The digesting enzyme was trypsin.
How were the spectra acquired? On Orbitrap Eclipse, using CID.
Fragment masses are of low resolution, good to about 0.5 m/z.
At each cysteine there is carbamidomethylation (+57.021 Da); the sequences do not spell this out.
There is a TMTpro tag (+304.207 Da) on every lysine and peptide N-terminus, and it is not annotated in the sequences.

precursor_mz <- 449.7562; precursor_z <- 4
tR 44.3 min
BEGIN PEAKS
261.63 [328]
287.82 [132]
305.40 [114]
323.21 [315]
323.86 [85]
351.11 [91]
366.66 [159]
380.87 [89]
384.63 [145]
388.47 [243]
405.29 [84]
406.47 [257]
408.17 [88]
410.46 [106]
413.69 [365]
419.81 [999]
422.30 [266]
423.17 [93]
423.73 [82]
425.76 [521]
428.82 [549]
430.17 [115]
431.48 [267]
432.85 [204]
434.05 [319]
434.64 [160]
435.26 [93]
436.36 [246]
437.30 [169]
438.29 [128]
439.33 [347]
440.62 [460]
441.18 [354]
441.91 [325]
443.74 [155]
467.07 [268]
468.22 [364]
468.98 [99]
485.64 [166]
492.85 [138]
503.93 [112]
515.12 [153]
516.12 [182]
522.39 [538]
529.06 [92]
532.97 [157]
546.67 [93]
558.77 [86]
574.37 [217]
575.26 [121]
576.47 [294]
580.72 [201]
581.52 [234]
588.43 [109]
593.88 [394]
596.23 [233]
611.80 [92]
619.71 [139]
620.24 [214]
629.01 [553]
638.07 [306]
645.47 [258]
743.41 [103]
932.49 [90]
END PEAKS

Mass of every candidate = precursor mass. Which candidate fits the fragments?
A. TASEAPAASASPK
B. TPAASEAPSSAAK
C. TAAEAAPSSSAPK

B, namely TPAASEAPSSAAK.

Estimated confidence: 99%
Labelled peaks:
b1+ 406.47
b6++ 431.48
y6++ 432.85
b7++ 467.07
y7++ 468.22
y2+ 522.39
y8++ 532.97
b3+ 574.37
y9++ or y3-NH3+ 576.47
b11-H2O++ 629.01
b11++ 638.07
b4+ 645.47
b7+ 932.49